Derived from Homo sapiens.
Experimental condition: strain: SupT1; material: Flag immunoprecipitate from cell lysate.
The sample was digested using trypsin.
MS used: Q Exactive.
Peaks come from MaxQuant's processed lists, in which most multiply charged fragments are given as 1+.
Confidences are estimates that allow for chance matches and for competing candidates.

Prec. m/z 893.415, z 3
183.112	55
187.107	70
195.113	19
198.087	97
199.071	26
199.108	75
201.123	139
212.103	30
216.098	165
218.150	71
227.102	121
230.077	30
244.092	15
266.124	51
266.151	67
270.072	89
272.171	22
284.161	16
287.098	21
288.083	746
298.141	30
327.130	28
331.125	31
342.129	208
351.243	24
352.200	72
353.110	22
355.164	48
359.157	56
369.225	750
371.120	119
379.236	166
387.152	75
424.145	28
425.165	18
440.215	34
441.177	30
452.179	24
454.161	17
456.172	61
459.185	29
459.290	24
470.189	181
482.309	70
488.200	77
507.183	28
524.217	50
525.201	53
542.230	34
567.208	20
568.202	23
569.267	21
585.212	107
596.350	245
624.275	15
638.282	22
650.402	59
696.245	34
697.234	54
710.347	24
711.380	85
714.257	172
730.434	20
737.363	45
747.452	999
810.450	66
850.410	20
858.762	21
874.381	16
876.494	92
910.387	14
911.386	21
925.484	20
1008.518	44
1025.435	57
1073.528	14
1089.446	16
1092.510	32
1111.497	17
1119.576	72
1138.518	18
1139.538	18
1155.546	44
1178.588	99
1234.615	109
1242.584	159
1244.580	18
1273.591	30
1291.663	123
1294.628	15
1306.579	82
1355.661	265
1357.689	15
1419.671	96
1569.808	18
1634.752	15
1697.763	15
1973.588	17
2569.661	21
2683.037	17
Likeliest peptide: DGDVTVTNDGATILSM(ox)M(ox)DVDHQIAK (90%)
Mods: oxidation on M16 and oxidation on M17; Molecular formula: C109H180N30O44S2; Theoretical neutral mass: 2677.2211 Da; Intensity explained: 34%; Protein: T-complex protein 1 subunit epsilon (CCT5, P48643); Residues: 65-89; Observed mass: 2677.223 Da; Order not fixed by the main ion series: D1-D3, V6-I13, S15-M17, Q22-I23, A24-K25
Peaks accounted for: 218.15 y2 | 459.29 y4 | 596.35 y5 | 711.38 y6 | 810.45 y7 | 925.48 y8 | 1306.58 y11 | 1419.67 y12 | 288.08 b3 | 387.15 b4 | 488.20 b5 | 201.12 y2-NH3 | 1008.52 y9-CH4SO | 1155.55 y10-CH4SO | 1242.58 y11-CH4SO | 1355.66 y12-CH4SO | 1244.58 y23-H2O 2+ | 1273.59 y24-NH3 2+ | 270.07 b3-H2O | 470.19 b5-H2O | 569.27 b6-H2O | 359.16 a4 | 244.09 internal DGA | 287.10 internal NDG | 331.13 internal TND